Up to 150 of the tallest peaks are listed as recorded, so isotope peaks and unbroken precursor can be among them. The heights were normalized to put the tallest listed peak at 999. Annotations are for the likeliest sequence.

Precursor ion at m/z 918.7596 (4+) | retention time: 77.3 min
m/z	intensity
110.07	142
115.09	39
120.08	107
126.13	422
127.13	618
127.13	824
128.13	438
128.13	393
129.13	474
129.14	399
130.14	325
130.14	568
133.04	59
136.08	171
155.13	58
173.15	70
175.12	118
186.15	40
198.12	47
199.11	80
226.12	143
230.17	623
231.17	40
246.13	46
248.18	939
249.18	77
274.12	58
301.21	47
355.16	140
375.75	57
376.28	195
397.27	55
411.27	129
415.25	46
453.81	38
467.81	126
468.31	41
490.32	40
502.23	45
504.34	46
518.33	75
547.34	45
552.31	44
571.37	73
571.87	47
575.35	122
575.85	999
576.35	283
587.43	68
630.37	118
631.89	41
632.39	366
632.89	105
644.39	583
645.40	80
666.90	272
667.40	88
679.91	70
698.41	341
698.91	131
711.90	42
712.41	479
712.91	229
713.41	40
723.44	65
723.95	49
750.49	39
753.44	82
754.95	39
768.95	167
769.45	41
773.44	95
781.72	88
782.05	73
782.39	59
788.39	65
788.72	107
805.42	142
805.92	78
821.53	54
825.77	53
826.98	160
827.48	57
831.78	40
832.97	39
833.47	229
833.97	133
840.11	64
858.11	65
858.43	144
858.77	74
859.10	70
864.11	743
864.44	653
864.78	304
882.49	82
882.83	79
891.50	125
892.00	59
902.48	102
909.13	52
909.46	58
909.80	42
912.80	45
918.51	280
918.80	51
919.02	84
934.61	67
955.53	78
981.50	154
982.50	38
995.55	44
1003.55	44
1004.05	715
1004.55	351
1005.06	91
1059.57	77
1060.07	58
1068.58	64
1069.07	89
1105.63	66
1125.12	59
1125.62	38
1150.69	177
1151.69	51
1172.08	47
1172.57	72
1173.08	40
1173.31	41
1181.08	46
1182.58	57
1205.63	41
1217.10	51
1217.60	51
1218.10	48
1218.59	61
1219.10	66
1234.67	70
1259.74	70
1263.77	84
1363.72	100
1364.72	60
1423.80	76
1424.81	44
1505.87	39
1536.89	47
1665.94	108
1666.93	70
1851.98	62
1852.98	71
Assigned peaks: 376.28 is y1+; 490.32 is y2+; 547.34 is y3+; 644.39 is y4+; 773.44 is y5+; 902.48 is y6+; 1259.74 is y7+; 630.37 is y7++; 679.91 is y8++; 1505.87 is y9+; 753.44 is y9++; 826.98 is y10++; 891.50 is y11++; 955.53 is y12++; 1004.05 is y13++; 1068.58 is y14++; 1125.12 is y15++; 587.43 is b1+; 750.49 is b2+; 375.75 is b2++; 821.53 is b3+; 411.27 is b3++; 934.61 is b4+; 467.81 is b4++; 518.33 is b5++; 1150.69 is b6+; 575.85 is b6++; 1263.77 is b7+; 632.39 is b7++; 1423.80 is b8+; 712.41 is b8++; 1536.89 is b9+; 768.95 is b9++; 1665.94 is b10+; 833.47 is b10++; 882.49 is y11-H2O++; 1059.57 is y14-H2O++; 198.12 is int PQ-CO; 226.12 is int PQ; 246.13 is int LC[Carbamidomethyl]-CO; 274.12 is int LC[Carbamidomethyl]; 355.16 is int EPQ; 502.23 is int DLC[Carbamidomethyl]L; 713.41 is int K[TMT6plex]EEP; 120.08 is imm. F; 133.04 is imm. C(cam); 136.08 is imm. Y; 230.17 is cleaved tag; 126.13 is tag reporter; 127.13 is tag reporter; 127.13 is tag reporter; 128.13 is tag reporter; 128.13 is tag reporter; 129.13 is tag reporter; 129.14 is tag reporter; 130.14 is tag reporter; 130.14 is tag reporter; 231.17 is cleaved tag isotope; 468.31 is b4++ isotope; 576.35 is b6++ isotope; 632.89 is b7++ isotope; 645.40 is y4+ isotope; 712.91 is b8++ isotope; 769.45 is b9++ isotope; 827.48 is y10++ isotope; 833.97 is b10++ isotope; 892.00 is y11++ isotope; 1004.55 is y13++ isotope; 1005.06 is y13++ 2nd isotope; 1060.07 is y14-H2O++ isotope; 1069.07 is y14++ isotope; 1125.62 is y15++ isotope; 1151.69 is b6+ isotope; 1424.81 is b8+ isotope; 1666.93 is b10+ isotope
Candidate: [TMT6plex]-K[TMT6plex]YALTDLC[Carbamidomethyl]LEPQEFFVK[TMT6plex]EEPGNK[TMT6plex] (near certain, 99%)
Formula: C157[13C]16H271N33[15N]4O47S; Theoretical neutral mass: 3671.0092 Da; Mass error: +0.0 ppm; Bond coverage: 22 of 22; Taxon: Synechococcus elongatus; Measured neutral mass: 3671.009 Da

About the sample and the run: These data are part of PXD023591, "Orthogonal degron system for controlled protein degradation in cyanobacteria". Organism of origin: Synechococcus elongatus PCC 7942 = FACHB-805. The sample: strain: PCC 7942; method: TMT labelling, nanoLC-MS/MS Q Exactive HF-X, HCD DDA; mixed conditions: uninduced, 2 h induced, 4 h induced degron system (3 replicates each). The enzyme used for digestion was trypsin.